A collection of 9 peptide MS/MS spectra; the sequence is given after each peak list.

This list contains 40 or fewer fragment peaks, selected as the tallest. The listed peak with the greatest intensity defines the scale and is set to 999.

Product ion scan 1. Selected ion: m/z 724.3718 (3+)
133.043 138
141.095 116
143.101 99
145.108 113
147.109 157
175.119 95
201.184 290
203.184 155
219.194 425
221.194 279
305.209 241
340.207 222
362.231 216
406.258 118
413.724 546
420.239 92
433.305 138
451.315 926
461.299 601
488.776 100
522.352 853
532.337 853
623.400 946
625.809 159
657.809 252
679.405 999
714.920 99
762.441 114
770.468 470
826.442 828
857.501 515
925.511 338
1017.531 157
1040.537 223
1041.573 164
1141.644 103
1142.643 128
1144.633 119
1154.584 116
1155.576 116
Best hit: [+304.2054]-GVAFM[+15.9949]VDNC[+57.0215]SFTAK[+304.2054] (confidence 99%)
Molecular formula: C81[13C]14H151N23[15N]2O28S2
Marked peaks: 133.04 [immonium C(cam)], 305.21 [intact tag], 362.23 [b1], 433.31 [a2], 451.32 [y1], 461.30 [b2], 522.35 [y2], 532.34 [b3], 623.40 [y3], 679.41 [b4], 762.44 [b5-CH4SO], 770.47 [y4], 826.44 [b5], 857.50 [y5], 925.51 [b6], 1017.53 [y6], 1040.54 [b7], 1154.58 [b8]

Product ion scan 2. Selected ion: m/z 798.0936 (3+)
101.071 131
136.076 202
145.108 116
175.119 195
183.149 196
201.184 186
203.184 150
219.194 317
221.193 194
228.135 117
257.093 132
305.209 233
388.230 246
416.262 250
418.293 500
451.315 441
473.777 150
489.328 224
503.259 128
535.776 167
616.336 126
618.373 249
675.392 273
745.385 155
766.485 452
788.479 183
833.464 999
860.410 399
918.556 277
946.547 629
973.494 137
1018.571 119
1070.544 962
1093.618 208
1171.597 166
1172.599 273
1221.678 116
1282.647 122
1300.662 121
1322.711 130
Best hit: [+304.2054]-IAETNLFQTPIDEIDAAAR (confidence 99%)
Molecular formula: C98[13C]7H170N27[15N]O35
Protein: Oxidoreductase (PTTT1_LOCUS11402, A0A8J9X0G8)
Marked peaks: 101.07 [immonium Q], 175.12 [y1], 228.14 [internal NL], 388.23 [y4], 418.29 [b1], 489.33 [b2], 503.26 [y5], 535.78 [y10++], 616.34 [y6], 618.37 [b3], 745.39 [y7], 833.46 [b5], 860.41 [y8], 918.56 [a6], 946.55 [b6], 973.49 [y9], 1070.54 [y10], 1093.62 [b7], 1171.60 [y11], 1221.68 [b8], 1322.71 [b9]

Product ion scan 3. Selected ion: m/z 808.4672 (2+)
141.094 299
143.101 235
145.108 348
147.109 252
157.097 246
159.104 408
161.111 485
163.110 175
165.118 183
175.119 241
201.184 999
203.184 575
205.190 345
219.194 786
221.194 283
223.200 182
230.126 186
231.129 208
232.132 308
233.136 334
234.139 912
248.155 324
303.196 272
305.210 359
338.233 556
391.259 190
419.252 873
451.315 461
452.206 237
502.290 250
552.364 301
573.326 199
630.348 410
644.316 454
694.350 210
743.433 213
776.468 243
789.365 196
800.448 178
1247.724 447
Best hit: [+304.2054]-NM[+15.9949]AGLGSLTK[+304.2054] (confidence 90%)
Molecular formula: C55[13C]14H122N18[15N]2O21S
Protein: Protein phosphatase 1 regulatory subunit 7 (PHATRDRAFT_14518, B7G5N3)
Marked peaks: 305.21 [intact tag], 391.26 [a1], 419.25 [b1], 451.32 [y1], 502.29 [b2-CH4SO], 552.36 [y2], 573.33 [b3-CH4SO], 630.35 [b4-CH4SO], 694.35 [b4], 743.43 [b5-CH4SO], 776.47 [precursor-CH4SO++]

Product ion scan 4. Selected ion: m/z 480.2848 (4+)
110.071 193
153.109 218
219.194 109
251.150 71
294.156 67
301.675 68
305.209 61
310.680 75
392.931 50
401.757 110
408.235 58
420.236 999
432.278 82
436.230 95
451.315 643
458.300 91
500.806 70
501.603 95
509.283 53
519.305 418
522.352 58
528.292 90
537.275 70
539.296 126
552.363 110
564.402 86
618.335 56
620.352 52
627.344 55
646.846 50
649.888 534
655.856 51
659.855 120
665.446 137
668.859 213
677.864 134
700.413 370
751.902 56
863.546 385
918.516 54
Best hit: [+304.2054]-DVTGQLHPTTLK[+304.2054] (confidence 99%)
Molecular formula: C71[13C]14H144N22[15N]2O25
Protein: Uncharacterized protein (PTTT1_LOCUS29696, A0A8J9S7N3)
Marked peaks: 110.07 [immonium H], 251.15 [internal LH], 305.21 [intact tag], 420.24 [b1], 432.28 [y5++], 436.23 [internal GQLH], 451.32 [y1], 500.81 [y6++], 519.31 [b2], 528.29 [b7++], 564.40 [y2], 618.34 [b9-H2O++], 620.35 [b3], 627.34 [b9++], 649.89 [y9++], 665.45 [y3], 668.86 [b10-H2O++], 677.86 [b10++], 700.41 [y10++], 863.55 [y5], 918.52 [b6]

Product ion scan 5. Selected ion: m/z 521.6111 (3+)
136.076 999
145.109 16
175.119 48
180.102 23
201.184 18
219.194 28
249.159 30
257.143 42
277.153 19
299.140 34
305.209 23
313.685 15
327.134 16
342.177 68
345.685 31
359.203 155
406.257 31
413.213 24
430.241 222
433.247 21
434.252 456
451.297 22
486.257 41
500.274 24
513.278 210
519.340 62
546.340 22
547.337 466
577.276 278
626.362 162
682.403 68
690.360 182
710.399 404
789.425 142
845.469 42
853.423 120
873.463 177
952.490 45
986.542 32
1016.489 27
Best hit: [+304.2054]-EIYYLM[+15.9949]APSR (confidence 99%)
Molecular formula: C64[13C]7H111N16[15N]O20S
Protein: Heat shock protein 90 (PTTT1_LOCUS43166, A0A8J9X8K3)
Marked peaks: 136.08 [immonium Y], 175.12 [y1], 180.10 [y3++], 249.16 [internal IY-CO], 277.15 [internal IY], 299.14 [internal YY-CO], 313.69 [y6-CH4SO++], 327.13 [internal YY], 342.18 [y3-NH3], 345.69 [y6++], 359.20 [y3], 406.26 [a1], 413.21 [y4-NH3], 430.24 [y4], 434.25 [b1], 500.27 [precursor-CH4SO+++], 513.28 [y5-CH4SO], 519.34 [a2], 547.34 [b2], 577.28 [y5], 626.36 [y6-CH4SO], 682.40 [a3], 690.36 [y6], 710.40 [b3], 789.43 [y7-CH4SO], 845.47 [a4], 853.42 [y7], 873.46 [b4], 952.49 [y8-CH4SO], 986.54 [b5], 1016.49 [y8]

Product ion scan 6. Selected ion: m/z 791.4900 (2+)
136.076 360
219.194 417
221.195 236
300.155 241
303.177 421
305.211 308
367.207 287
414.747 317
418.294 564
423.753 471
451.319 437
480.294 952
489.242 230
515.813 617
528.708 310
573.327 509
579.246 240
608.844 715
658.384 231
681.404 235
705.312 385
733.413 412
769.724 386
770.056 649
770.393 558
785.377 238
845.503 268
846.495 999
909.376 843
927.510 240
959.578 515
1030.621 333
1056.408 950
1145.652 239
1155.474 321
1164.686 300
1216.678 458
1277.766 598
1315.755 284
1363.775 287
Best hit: [+304.2054]-LALAIDETK[+304.2054] (confidence 90%)
Molecular formula: C57[13C]14H124N16[15N]2O21
Protein: phosphoserine transaminase (PTTT1_LOCUS269, A0A8J9WZU8)
Marked peaks: 305.21 [intact tag], 418.29 [b1], 451.32 [y1], 681.40 [y3], 1030.62 [b7], 1164.69 [y8]

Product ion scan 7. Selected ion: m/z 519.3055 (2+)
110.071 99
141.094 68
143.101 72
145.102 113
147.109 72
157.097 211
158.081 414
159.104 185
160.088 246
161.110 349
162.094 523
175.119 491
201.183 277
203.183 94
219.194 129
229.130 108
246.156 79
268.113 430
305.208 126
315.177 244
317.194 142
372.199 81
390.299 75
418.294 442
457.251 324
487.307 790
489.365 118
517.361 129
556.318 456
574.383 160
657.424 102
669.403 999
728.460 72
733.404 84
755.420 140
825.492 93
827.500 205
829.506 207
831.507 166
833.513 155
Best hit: [+304.2054]-LVGM[+15.9949]AAR (confidence 99%)
Molecular formula: C37[13C]7H80N13[15N]O12S
Protein: Heat shock protein 70 (PTTT1_LOCUS3339, A0A8J9X113)
Marked peaks: 175.12 [y1], 229.13 [y2-NH3], 246.16 [y2], 317.19 [y3], 390.30 [a1], 418.29 [b1], 457.25 [y5-CH4SO], 487.31 [precursor-CH4SO++], 489.37 [a2], 517.36 [b2], 556.32 [y6-CH4SO], 574.38 [b3], 657.42 [b4-CH4SO], 728.46 [b5-CH4SO]

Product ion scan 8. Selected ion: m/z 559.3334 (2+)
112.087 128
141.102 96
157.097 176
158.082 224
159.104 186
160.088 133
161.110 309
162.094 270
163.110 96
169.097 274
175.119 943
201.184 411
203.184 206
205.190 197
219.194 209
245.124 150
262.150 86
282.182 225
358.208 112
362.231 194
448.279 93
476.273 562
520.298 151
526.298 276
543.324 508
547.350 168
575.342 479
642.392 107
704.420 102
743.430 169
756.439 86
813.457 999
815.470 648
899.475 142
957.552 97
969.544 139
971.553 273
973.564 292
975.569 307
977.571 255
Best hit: [+304.2054]-GNVPALSR (confidence 99%)
Molecular formula: C41[13C]7H84N15[15N]O14
Protein: Importin N-terminal domain-containing protein (PHATRDRAFT_21667, B7G3I0)
Marked peaks: 112.09 [immonium R-NH3], 175.12 [y1], 245.12 [y2-NH3], 262.15 [y2], 282.18 [internal PAL], 358.21 [y3-NH3], 362.23 [b1], 448.28 [a2], 476.27 [b2], 526.30 [y5-NH3], 543.32 [y5], 547.35 [a3], 575.34 [b3], 642.39 [y6], 743.43 [b5], 756.44 [y7]

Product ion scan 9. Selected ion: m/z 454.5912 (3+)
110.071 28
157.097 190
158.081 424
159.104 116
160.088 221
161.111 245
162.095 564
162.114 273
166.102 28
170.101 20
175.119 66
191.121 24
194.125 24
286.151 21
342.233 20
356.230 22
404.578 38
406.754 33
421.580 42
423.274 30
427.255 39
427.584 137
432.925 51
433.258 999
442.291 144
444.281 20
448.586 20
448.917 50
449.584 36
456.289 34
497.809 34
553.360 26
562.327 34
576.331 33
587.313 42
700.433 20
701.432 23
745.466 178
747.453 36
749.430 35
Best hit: [+304.2054]-RLHTVM[+15.9949]ER (confidence 90%)
Molecular formula: C50[13C]7H100N19[15N]O16S
Protein: ATP-dependent protease ATPase subunit HslU (PHATR_41790, B5Y4Z9)
Marked peaks: 110.07 [immonium H], 175.12 [y1], 286.15 [y2-H2O], 356.23 [b3++], 406.75 [b4++], 433.26 [precursor-CH4SO+++], 448.59 [precursor-H2O+++], 448.92 [precursor-NH3+++], 456.29 [b5++], 587.31 [y5-CH4SO]

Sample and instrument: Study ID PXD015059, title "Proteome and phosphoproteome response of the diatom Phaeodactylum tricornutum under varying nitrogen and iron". Species: Phaeodactylum tricornutum. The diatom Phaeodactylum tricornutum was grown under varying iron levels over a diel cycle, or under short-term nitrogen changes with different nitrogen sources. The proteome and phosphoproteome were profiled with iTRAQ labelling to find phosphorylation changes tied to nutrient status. Trypsin digestion, iTRAQ 8-plex labelling, fractionation, IMAC phosphopeptide enrichment for phospho runs, LC-MS/MS on LTQ Orbitrap Velos or Velos Pro. Peptides were produced with trypsin as the protease. Instrument | LTQ Orbitrap Velos.